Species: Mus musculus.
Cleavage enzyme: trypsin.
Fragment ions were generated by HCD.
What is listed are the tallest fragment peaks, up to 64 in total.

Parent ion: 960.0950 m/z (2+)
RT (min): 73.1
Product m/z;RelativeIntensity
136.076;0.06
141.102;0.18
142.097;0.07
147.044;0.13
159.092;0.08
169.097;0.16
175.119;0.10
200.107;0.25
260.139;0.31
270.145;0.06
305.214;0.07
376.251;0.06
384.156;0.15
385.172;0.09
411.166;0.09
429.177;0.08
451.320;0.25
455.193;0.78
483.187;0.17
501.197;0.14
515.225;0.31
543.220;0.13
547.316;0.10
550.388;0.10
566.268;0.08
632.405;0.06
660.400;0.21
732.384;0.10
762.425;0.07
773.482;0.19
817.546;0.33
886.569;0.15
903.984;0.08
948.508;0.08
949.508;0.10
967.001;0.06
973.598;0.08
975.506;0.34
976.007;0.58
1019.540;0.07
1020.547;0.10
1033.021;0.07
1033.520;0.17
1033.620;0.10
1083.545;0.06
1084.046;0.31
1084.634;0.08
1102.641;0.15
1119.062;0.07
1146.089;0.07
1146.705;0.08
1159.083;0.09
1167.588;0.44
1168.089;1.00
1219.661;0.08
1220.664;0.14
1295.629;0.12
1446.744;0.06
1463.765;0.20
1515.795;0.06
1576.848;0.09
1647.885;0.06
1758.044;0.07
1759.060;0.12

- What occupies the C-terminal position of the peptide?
  The residue is lysine (K).

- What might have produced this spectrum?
  [TMTpro]-AGNILLSEPGLVK[TMTpro]
P(correct): 0.99

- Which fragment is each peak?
  intact tag 305.214
b1 376.251
y1 451.320
b3 547.316
y2 550.388
a4 632.405
b4 660.400
b5 773.482
y5 817.546
b6 886.569
b7 973.598
y7 1033.620
b8-H2O 1084.634
b8 1102.641
y8 1146.705

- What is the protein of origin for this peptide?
  Serine/threonine-protein kinase TAO2 (Taok2, Q6ZQ29), residues 154 to 166.